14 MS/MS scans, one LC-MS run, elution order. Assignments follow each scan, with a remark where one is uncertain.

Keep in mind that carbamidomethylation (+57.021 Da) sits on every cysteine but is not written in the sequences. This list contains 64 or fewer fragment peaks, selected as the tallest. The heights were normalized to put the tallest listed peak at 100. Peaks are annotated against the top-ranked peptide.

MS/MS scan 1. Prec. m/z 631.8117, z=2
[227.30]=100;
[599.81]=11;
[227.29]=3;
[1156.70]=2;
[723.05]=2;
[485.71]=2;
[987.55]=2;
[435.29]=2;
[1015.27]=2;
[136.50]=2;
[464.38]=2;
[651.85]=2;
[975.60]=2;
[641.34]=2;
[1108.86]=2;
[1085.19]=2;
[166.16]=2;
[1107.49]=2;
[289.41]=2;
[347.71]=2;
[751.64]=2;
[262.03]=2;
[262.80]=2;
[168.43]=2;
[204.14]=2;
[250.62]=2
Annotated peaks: no ion series assigned
Peptide candidates: no confident match
Measured neutral mass: 1261.609 Da

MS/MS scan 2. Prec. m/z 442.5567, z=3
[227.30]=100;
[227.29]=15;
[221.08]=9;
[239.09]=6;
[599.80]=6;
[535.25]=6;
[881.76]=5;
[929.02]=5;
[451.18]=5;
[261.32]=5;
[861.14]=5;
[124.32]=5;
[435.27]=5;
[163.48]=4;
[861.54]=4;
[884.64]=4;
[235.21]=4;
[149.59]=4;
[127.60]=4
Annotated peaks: no ion series assigned
Peptide candidates: no reliable match
Measured neutral mass: 1324.648 Da

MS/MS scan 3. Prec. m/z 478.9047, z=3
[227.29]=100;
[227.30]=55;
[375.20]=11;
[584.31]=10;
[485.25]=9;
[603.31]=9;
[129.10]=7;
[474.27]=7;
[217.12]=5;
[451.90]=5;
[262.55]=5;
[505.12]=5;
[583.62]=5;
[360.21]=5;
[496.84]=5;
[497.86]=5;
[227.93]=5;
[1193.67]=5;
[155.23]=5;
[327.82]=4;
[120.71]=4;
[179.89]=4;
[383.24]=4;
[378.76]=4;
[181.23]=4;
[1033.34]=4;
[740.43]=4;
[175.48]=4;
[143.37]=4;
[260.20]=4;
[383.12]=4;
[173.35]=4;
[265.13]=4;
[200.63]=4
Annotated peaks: 375.20 y3 +EAR, 474.27 y4 +V, 603.31 y5 +E, 485.25 b4, 584.31 b5 +V
Peptide candidates:
  DNRVVTM[+15.9949]EVEAR - highly likely, 90%
Theoretical neutral mass: 1433.6933 Da | Error: -0.7 ppm | Bonds covered: 5 of 11 | Measured neutral mass: 1433.692 Da | Residues whose order the peaks leave open: D1-V4, T6-M7, E10-R12

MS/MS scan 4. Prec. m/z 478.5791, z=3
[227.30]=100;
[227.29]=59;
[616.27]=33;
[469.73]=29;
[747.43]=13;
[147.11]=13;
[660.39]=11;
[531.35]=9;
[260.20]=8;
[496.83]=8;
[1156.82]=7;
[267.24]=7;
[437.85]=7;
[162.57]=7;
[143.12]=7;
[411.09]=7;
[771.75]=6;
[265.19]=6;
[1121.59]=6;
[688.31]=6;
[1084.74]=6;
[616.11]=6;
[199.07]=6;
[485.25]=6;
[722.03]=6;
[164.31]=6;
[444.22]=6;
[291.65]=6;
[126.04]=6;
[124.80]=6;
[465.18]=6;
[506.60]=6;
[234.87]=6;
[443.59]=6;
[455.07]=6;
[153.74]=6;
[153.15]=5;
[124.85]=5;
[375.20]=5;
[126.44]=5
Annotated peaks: 147.11 y1 +K, 260.20 y2 +L, 531.35 y5 +SAL, 660.39 y6 +E, 747.43 y7 +S, 444.22 b4, 616.27 b6 +GD
Peptide candidates:
  RDTAGDASESALLK - almost certain, 99%
Theoretical neutral mass: 1432.7158 Da | Error: -0.2 ppm | Bonds covered: 7 of 13 | Measured neutral mass: 1432.715 Da | Residues whose order the peaks leave open: R1-A4, G5-D6, S10-L12

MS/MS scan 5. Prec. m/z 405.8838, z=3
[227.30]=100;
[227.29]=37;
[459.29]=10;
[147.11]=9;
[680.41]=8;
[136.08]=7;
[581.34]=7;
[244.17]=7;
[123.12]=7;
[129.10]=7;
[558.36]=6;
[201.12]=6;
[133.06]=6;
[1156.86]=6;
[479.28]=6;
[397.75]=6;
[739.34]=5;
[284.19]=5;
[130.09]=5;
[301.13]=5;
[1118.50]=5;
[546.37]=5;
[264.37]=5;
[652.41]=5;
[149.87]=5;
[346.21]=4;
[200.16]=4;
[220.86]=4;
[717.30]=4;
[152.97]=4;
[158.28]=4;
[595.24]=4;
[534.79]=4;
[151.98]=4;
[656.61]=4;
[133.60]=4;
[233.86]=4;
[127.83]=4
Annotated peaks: 147.11 y1 +K, 346.21 y3 +QA, 459.29 y4 +I, 558.36 y5 +V, 397.75 y7++ +HV, 479.28 y8++ +Y, 129.10 y1-H2O, 130.09 y1-NH3, 201.12 y2-NH3, 534.79 y9-H2O++, 739.34 b6-H2O, 136.08 immonium Y
Peptide candidates:
  EEYHVVIQAK - almost certain, 99%
Theoretical neutral mass: 1214.6295 Da | Error: +0.0 ppm | Bonds covered: 6 of 9 | Measured neutral mass: 1214.630 Da | Residues whose order the peaks leave open: H4-V5, Q8-A9

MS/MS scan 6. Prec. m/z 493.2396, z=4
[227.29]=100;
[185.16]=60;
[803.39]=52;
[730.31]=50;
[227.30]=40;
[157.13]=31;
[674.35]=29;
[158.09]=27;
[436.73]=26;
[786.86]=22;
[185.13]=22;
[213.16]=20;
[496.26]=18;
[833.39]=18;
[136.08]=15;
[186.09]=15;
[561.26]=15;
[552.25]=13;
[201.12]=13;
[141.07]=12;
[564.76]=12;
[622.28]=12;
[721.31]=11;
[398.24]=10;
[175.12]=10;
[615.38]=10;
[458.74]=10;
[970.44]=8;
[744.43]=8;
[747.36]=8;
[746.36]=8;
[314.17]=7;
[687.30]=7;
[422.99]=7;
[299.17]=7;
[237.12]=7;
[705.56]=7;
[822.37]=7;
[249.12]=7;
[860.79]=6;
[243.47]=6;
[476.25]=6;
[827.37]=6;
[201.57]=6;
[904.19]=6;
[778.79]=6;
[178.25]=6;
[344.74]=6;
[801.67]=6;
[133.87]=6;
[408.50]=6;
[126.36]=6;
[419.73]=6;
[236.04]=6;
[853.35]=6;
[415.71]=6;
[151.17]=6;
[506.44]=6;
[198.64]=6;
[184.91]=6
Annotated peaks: 175.12 y1 +R, 496.26 y4 +PSH, 746.36 y6 +SY, 833.39 y7 +S, 970.44 y8 +H, 564.76 y10++ +TG, 622.28 y11++ +D, 730.31 y13++ +SE, 786.86 y14++ +L, 822.37 y15++ +A, 213.16 b2 +LV, 398.24 b4 +NA, 158.09 y1-NH3, 721.31 y13-H2O++, 185.16 a2, 299.17 int(NAL), 136.08 immonium Y
Peptide candidates:
  LVNALSEDTGHSSYPSHR - almost certain, 99%
Theoretical neutral mass: 1968.9290 Da | Error: +0.2 ppm | Bonds covered: 11 of 17 | Measured neutral mass: 1968.929 Da | Residues whose order the peaks leave open: L1-V2, S6-E7, T9-G10, S13-Y14, P15-H17

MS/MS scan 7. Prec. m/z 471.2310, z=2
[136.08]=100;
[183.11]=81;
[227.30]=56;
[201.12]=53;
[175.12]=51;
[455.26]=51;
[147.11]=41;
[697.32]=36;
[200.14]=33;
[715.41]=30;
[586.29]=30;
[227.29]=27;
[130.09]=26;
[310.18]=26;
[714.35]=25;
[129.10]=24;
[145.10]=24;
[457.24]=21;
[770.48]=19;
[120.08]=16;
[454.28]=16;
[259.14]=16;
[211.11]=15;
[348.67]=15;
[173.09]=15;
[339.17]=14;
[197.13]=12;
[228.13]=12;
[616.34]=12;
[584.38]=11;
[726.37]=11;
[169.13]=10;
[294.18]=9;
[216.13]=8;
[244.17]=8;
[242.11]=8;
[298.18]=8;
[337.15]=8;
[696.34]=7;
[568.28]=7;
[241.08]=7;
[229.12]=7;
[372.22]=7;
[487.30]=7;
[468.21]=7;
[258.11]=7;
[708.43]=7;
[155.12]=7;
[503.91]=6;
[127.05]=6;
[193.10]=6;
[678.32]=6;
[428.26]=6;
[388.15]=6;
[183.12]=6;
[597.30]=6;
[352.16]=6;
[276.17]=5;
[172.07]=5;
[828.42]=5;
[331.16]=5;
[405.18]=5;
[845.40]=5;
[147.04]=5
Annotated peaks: no ion series assigned
Peptide candidates: unidentified
Measured neutral mass: 940.447 Da

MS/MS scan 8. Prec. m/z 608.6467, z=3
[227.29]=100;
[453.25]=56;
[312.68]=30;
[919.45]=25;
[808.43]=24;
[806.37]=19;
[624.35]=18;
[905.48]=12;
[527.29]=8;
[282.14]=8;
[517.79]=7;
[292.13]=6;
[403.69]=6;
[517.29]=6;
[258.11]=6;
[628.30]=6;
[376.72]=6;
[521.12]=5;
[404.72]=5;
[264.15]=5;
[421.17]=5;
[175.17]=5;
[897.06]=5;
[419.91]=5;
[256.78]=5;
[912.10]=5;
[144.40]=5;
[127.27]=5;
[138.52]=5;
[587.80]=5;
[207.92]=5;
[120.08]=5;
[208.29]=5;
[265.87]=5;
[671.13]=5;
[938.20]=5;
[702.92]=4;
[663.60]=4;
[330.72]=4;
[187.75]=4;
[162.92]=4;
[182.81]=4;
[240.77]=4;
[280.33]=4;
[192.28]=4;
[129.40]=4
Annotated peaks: 527.29 y5, 264.15 y5++, 624.35 y6 +P, 312.68 y6++, 808.43 y8 +PS, 404.72 y8++, 905.48 y9 +P, 453.25 y9++, 806.37 b6, 403.69 b6++, 919.45 b7 +L, 258.11 int(QE), 282.14 int(PPS), 292.13 int(YQ), 421.17 int(YQE)
Peptide candidates:
  KYQEQELPPSPPSAPR - highly likely, 90%
Theoretical neutral mass: 1822.9214 Da | Error: -1.7 ppm | Bonds covered: 5 of 15 | Measured neutral mass: 1822.918 Da | Residues whose order the peaks leave open: K1-E6, P9-S10, P12-R16

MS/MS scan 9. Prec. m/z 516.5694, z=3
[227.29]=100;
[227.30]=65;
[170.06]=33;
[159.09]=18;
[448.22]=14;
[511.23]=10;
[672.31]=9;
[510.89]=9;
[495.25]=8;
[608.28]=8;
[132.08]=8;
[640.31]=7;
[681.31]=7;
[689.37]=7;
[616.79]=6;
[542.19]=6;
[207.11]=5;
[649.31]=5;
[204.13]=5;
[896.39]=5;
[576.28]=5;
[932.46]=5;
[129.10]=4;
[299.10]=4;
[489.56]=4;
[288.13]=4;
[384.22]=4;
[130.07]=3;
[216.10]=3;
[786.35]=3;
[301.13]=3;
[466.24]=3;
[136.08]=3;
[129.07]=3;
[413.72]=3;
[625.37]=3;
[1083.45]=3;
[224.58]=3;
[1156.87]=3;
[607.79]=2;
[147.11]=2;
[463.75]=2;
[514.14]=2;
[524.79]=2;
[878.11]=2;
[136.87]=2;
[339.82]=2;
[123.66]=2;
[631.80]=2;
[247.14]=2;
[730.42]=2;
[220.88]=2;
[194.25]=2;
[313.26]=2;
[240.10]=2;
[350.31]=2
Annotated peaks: 147.11 y1 +K, 204.13 y2 +G, 448.22 y4 +PM[+15.9949], 576.28 y5 +Q, 689.37 y6 +L, 413.72 y7++ +H, 495.25 y8++ +Y, 616.79 y10++ +QD, 681.31 y11++ +E, 129.10 y1-H2O, 384.22 y4-CH4SO, 216.10 y4-NH3++, 625.37 y6-CH4SO, 607.79 y10-H2O++, 608.28 y10-NH3++, 649.31 y11-CH4SO++, 672.31 y11-H2O++, 542.19 b4-NH3, 1083.45 b8-NH3, 288.13 a2, 510.89 parent-NH3+++, 136.08 immonium Y, 159.09 immonium W, 511.23 parent-NH3+++ M+1
Peptide candidates:
  WEQDYHLQPM[+15.9949]GK - almost certain, 99%
Theoretical neutral mass: 1546.6875 Da | Error: -0.7 ppm | Bonds covered: 9 of 11 | Measured neutral mass: 1546.686 Da | Residues whose order the peaks leave open: Q3-D4, P9-M10

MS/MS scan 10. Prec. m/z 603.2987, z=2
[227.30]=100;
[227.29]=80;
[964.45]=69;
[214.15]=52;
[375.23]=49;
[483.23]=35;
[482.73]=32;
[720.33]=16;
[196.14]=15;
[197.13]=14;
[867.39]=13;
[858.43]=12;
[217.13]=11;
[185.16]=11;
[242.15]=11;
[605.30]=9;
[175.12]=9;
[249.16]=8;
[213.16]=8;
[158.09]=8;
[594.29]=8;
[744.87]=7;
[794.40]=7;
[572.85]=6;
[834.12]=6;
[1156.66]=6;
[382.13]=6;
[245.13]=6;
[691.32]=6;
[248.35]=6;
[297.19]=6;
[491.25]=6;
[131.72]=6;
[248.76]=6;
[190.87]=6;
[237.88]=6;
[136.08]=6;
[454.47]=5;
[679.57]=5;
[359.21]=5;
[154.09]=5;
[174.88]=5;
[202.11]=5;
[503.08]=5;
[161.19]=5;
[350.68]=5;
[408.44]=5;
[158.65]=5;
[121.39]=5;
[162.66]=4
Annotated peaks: 175.12 y1 +R, 605.30 y5, 720.33 y6 +D, 867.39 y7 +F, 964.45 y8 +P, 482.73 y8++, 242.15 b2 +QI, 158.09 y1-NH3, 214.15 a2, 594.29 parent-H2O++, 483.23 y8++ M+1
Peptide candidates:
  QIPFDTTNNR - almost certain, 99%
Theoretical neutral mass: 1204.5836 Da | Error: -0.7 ppm | Bonds covered: 5 of 9 | Measured neutral mass: 1204.583 Da | Residues whose order the peaks leave open: Q1-I2, T6-N9

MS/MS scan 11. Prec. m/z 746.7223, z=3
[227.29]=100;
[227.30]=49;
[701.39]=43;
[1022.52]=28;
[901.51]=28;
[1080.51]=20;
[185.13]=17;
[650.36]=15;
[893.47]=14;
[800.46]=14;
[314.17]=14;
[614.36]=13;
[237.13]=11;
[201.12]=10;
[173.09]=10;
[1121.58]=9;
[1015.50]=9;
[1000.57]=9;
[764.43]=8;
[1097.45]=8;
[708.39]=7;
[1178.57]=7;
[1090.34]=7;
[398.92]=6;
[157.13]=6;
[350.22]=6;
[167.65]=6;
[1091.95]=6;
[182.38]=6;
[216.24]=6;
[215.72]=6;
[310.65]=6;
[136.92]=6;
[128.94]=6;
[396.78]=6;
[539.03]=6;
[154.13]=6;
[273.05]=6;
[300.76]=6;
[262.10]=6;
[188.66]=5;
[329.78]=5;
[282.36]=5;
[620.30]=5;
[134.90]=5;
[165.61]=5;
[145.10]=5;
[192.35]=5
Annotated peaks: 614.36 y6, 701.39 y7 +S, 800.46 y8 +V, 901.51 y9 +T, 1000.57 y10 +V, 237.13 b2 +VH, 350.22 b3 +L, 650.36 b6 +SNV, 1080.51 b10
Peptide candidates:
  VHLSNVGPEM[+15.9949]TGVTVSGLTPAR - highly likely, 90%
Theoretical neutral mass: 2237.1474 Da | Error: -1.0 ppm | Bonds covered: 9 of 21 | Measured neutral mass: 2237.145 Da | Residues whose order the peaks leave open: V1-H2, S4-V6, G7-M10, T11-G12, G17-R22

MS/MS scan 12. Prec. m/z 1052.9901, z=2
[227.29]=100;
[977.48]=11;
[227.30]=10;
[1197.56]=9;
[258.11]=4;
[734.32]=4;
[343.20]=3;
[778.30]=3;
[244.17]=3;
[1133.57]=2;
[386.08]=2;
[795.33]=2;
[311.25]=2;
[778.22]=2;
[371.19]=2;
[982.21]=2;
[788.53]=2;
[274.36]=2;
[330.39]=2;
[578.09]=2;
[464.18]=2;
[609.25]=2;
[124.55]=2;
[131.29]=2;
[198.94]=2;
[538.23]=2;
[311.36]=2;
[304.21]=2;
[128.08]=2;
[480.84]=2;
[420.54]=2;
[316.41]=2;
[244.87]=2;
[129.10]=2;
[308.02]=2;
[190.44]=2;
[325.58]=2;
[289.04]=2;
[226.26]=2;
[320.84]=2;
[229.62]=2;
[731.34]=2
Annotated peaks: 244.17 y2 +PK, 977.48 y8, 1197.56 y10 +GY, 258.11 b3 +ADA, 371.19 b4 +I, 795.33 b7 +YNM[+15.9949], 129.10 y1-H2O, 1133.57 y10-CH4SO, 731.34 b7-CH4SO, 778.30 b7-NH3, 343.20 a4
Peptide candidates:
  ADAIYNM[+15.9949]IGYPNFIM[+15.9949]DPK - highly likely, 90%
Theoretical neutral mass: 2103.9646 Da | Error: +0.5 ppm | Bonds covered: 6 of 17 | Measured neutral mass: 2103.966 Da | Residues whose order the peaks leave open: A1-A3, Y5-M7, G9-Y10, P11-D16, P17-K18

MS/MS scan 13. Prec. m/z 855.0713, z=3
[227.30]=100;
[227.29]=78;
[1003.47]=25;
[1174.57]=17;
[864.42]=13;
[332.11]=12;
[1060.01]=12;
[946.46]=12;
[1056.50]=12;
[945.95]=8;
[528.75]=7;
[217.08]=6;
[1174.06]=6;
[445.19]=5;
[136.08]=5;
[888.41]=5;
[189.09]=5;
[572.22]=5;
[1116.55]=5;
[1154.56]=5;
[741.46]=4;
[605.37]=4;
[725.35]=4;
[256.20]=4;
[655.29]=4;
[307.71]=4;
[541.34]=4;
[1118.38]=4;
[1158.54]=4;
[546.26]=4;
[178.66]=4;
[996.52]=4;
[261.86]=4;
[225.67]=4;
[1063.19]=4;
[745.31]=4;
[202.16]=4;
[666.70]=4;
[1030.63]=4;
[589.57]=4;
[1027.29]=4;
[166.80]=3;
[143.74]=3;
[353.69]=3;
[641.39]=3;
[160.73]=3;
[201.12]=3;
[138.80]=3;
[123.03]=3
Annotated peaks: 725.35 y6, 888.41 y7 +Y, 1056.50 y9 +PA, 528.75 y9++, 864.42 y15++, 945.95 y16++ +Y, 1003.47 y17++ +D, 1060.01 y18++ +L, 1116.55 y19++ +L, 1174.06 y20++ +D, 217.08 b2 +SE, 332.11 b3 +D, 445.19 b4 +L, 655.29 b6-H2O, 189.09 a2, 136.08 immonium Y, 946.46 y16++ M+1
Peptide candidates:
  SEDLLDYGPFRDVPAYSQDTFK - highly likely, 90%
Theoretical neutral mass: 2562.1914 Da | Error: +0.2 ppm | Bonds covered: 9 of 21 | Measured neutral mass: 2562.192 Da | Residues whose order the peaks leave open: S1-E2, G8-V13, P14-A15, S17-K22

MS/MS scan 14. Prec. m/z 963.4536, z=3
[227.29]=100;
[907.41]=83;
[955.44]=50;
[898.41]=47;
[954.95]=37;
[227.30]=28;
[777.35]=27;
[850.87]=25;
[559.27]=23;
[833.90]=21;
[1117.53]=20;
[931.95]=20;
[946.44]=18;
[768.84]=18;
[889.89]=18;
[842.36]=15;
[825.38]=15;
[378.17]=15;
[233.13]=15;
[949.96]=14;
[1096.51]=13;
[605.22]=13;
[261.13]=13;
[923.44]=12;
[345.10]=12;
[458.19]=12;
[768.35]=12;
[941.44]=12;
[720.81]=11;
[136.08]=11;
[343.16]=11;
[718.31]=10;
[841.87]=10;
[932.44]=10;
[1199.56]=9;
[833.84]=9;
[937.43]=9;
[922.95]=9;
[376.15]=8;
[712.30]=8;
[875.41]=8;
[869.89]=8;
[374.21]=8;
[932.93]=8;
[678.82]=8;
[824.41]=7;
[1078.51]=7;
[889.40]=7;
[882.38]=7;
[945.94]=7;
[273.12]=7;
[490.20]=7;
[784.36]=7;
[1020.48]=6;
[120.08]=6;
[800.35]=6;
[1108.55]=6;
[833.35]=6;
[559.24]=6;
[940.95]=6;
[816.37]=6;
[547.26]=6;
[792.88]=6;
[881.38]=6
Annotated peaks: 1020.48 y8, 1117.53 y9 +P, 559.27 y9++, 869.89 y14++, 1199.56 y20++, 378.17 b3 +VDY, 777.35 y6-NH3, 120.08 immonium F, 136.08 immonium Y
Peptide candidates:
  VDYILSVM[+15.9949]NVPDFDFPPEFYEHAK - highly likely, 90%
Theoretical neutral mass: 2887.3415 Da | Error: -0.9 ppm | Bonds covered: 5 of 23 | Measured neutral mass: 2887.339 Da | Residues whose order the peaks leave open: V1-Y3, L5-V10, P11-F15, P17-K24

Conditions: Species: Homo sapiens. Proteins were subjected to digestion with trypsin. Acquired on Orbitrap Exploris 480 with HCD.